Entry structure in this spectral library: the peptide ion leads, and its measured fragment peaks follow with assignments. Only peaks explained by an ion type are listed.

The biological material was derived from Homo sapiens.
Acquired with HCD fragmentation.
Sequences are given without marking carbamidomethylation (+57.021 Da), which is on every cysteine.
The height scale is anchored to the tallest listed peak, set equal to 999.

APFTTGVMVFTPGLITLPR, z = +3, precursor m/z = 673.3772
120.081	367	immonium F
121.083	28	immonium F iso1
141.102	44	a2
155.081	136	int(PG)
169.097	41	b2
175.119	44	y1
217.133	39	int(PF-CO)
221.128	52	int(FT-CO)
231.115	25	int(VM)
245.129	36	int(PF)
249.123	56	int(FT)
255.145	61	y2-NH3
268.166	164	int(PGL)
272.172	105	y2
328.165	56	int(PFT-H2O)
346.176	44	int(PFT)
381.250	45	int(PGLI)
385.255	103	y3
417.213	27	b4
433.777	374	y8²⁺
484.302	60	y9²⁺
486.303	442	y4
548.831	27	y10-H2O²⁺
599.388	365	y5
603.313	65	int(PFTTGV)
656.336	31	b7-H2O
712.473	122	y6
769.493	335	y7
787.375	40	b8-H2O
805.390	207	b8
866.546	999	y8
876.469	24	a9
886.441	45	b9-H2O
904.459	217	b9
967.596	111	y9
1051.526	66	b10
1096.649	45	y10-H2O
1114.665	68	y10
1134.574	48	b11-H2O
Assignment confidence: 99%

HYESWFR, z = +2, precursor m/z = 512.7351
110.072	999	immonium H
120.081	73	immonium F
136.076	57	immonium Y
158.092	47	y1-NH3
159.092	77	immonium W
175.119	149	y1
265.118	20	int(YE-CO)
273.134	436	a2
293.113	31	int(YE)
301.129	301	b2
305.160	73	y2-NH3
322.187	30	y2
380.144	35	int(YES)
412.161	94	b3-H2O
430.173	20	b3
491.240	29	y3-NH3
508.266	34	y3
578.273	13	y4-NH3
595.298	234	y4
706.330	66	y5-H2O
724.340	641	y5
869.387	29	y6-H2O
870.386	31	y6-H2O iso1
887.403	885	y6
Assignment confidence: 99%

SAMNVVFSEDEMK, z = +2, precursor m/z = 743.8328
102.055	42	immonium E
104.053	510	immonium M
120.081	160	immonium F
129.102	133	y1-H2O
130.086	76	y1-NH3
131.082	183	a2
147.113	136	y1
159.076	173	b2
186.124	133	int(NV-CO)
214.118	123	int(NV)
217.082	40	int(SE)
219.149	44	int(VF-CO)
245.076	43	int(ED)
246.090	450	int(MN)
247.144	45	int(VF)
272.106	40	b3-H2O
278.153	147	y2
290.117	115	b3
313.186	65	int(NVV)
317.127	44	int(AMN)
332.106	46	int(SED)
345.159	174	int(MNV)
376.165	41	a4
386.148	50	b4-H2O
387.133	96	b4-NH3
389.184	89	y3-H2O
404.159	231	b4
407.197	83	y3
461.154	60	int(SEDE)
475.235	90	a5
479.174	49	int(FSED)
485.216	46	b5-H2O
486.201	196	b5-NH3
503.227	260	b5
522.224	134	y4
585.269	50	b6-NH3
651.261	74	y5
738.296	403	y6
885.365	845	y7
984.434	999	y8
1083.501	207	y9
1197.546	183	y10
1328.579	40	y11
1329.575	42	y11 iso1
Assignment confidence: 99%